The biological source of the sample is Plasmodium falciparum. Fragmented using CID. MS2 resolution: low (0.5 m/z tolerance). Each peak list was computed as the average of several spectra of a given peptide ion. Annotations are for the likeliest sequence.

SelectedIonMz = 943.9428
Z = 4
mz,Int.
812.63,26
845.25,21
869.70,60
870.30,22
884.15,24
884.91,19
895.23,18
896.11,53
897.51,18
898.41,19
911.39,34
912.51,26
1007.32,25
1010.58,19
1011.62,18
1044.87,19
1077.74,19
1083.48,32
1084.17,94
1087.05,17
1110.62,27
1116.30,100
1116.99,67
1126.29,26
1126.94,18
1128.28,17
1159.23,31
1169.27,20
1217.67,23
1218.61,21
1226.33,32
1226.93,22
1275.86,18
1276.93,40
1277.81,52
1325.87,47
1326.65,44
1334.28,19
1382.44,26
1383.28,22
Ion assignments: y_18++ 1217.67 | y_20++ 1325.87 | y_20+++ 884.15 | y_21++ 1382.44 | b_8+ 897.51 | b_9+ 1010.58 | b_20-H3PO4++ 1159.23 | b_18-H2O++ or y_26-H2O+++ 1077.74 | y_26+++ or y_27-H3PO4+++ 1083.48
Possible sequences:
1. WLKPTGTLLITDYC[Carbamidomethyl]AT[Phospho]EKENWDDEFKEYVK (prob. 0.45)
2. WLKPTGTLLITDY[Phospho]C[Carbamidomethyl]ATEKENWDDEFKEYVK (prob. 0.20)
3. WLKPTGTLLITDYC[Carbamidomethyl]ATEKENWDDEFKEY[Phospho]VK (prob. 0.15)
4. WLKPTGTLLIT[Phospho]DYC[Carbamidomethyl]ATEKENWDDEFKEYVK (prob. 0.10)
The doubt is over which residue is modified.
Organism: Plasmodium falciparum